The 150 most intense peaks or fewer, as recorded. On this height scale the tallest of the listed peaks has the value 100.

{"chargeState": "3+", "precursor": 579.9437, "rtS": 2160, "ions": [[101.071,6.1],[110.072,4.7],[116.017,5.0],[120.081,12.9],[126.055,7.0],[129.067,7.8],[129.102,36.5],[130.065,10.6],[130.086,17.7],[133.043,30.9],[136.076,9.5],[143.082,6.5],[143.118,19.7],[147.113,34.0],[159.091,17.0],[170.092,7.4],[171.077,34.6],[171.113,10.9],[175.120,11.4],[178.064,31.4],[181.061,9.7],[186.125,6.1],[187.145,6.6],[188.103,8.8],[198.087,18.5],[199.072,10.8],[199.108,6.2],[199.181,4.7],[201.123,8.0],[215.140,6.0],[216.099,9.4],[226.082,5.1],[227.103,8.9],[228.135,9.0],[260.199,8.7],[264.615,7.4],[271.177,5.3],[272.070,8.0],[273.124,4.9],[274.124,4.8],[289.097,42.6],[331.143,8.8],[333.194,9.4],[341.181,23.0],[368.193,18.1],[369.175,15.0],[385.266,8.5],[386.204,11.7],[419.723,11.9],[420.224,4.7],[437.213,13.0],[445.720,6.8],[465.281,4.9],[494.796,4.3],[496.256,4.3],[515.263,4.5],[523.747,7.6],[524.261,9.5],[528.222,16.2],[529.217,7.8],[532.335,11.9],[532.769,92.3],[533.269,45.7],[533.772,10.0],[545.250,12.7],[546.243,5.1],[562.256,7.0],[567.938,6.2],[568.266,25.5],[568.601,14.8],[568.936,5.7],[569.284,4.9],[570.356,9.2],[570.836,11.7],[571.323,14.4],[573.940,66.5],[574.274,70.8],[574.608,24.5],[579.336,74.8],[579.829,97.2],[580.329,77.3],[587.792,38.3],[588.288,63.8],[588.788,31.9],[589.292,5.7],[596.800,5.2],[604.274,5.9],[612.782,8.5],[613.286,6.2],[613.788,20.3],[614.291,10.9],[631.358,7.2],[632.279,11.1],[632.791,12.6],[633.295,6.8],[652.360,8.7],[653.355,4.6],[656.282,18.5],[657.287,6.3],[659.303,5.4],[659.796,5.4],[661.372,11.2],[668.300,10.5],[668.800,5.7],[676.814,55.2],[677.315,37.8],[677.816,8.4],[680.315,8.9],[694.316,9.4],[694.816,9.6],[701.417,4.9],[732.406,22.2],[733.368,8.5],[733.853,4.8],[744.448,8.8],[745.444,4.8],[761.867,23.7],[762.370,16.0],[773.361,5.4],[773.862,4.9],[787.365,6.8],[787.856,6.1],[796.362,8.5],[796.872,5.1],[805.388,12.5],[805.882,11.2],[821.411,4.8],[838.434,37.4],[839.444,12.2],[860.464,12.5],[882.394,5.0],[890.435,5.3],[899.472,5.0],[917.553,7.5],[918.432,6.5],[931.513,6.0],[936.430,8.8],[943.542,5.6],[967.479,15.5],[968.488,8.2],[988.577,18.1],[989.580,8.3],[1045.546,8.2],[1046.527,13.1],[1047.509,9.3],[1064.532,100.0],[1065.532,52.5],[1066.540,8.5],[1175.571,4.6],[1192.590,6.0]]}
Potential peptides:
1. QSGLC(cam)QPEWRYWK - 99%
PTMs: carbamidomethylation on C5
Formula: C79H112N22O21S
Calculated monoisotopic mass: 1736.8093 Da
Precursor error: -0.0 ppm
Explained intensity: 59%
Observed mass: 1736.809 Da
Interpreted peaks: 101.071 a1, 129.102 y1-H2O, 130.086 y1-NH3, 133.043 immonium C(cam), 136.076 immonium Y, 143.118 int(GL-CO), 147.113 y1, 159.091 immonium W, 171.113 int(GL), 188.103 a2, 198.087 b2-H2O, 199.072 b2-NH3, 199.108 int(PE-CO), 216.099 b2, 227.103 int(PE), 274.124 int(LC(cam)), 289.097 int(C(cam)Q), 331.143 int(GLC(cam)), 333.194 y2, 368.193 b4-H2O, 369.175 b4-NH3, 386.204 b4, 419.723 y5^2, 420.224 y5^2 M+1, 496.256 y3, 524.261 y7-NH3^2, 528.222 b5-H2O, 532.769 y7^2, 533.269 y7^2 M+1, 533.772 y7^2 M+2, 569.284 int(PEWR), 573.940 p-H2O^3, 574.274 p-H2O^3 M+1, 574.608 p-H2O^3 M+2, 587.792 y8-H2O^2, 588.288 y8-NH3^2, 588.788 y8-NH3^2 M+1, 589.292 y8-NH3^2 M+2, 596.800 y8^2, 612.782 b10-H2O^2, 613.286 b10-H2O^2 M+1, 652.360 y4, 656.282 b6-H2O, 657.287 b6-H2O M+1, 668.300 y9-NH3^2, 668.800 y9-NH3^2 M+1, 676.814 y9^2, 677.315 y9^2 M+1, 677.816 y9^2 M+2, 694.316 b11-H2O^2, 694.816 b11-H2O^2 M+1, 761.867 y11^2, 762.370 y11^2 M+1, 796.362 b12^2, 805.388 y12^2, 805.882 y12^2 M+1, 821.411 y5-NH3, 838.434 y5, 839.444 y5 M+1, 918.432 int(PEWRYW), 967.479 y6, 968.488 y6 M+1, 1046.527 y7-H2O, 1047.509 y7-NH3, 1064.532 y7, 1065.532 y7 M+1, 1066.540 y7 M+2, 1175.571 y8-NH3, 1192.590 y8

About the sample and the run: Sample details: run type: standard. Fragmented using HCD. Material: synthetic peptides.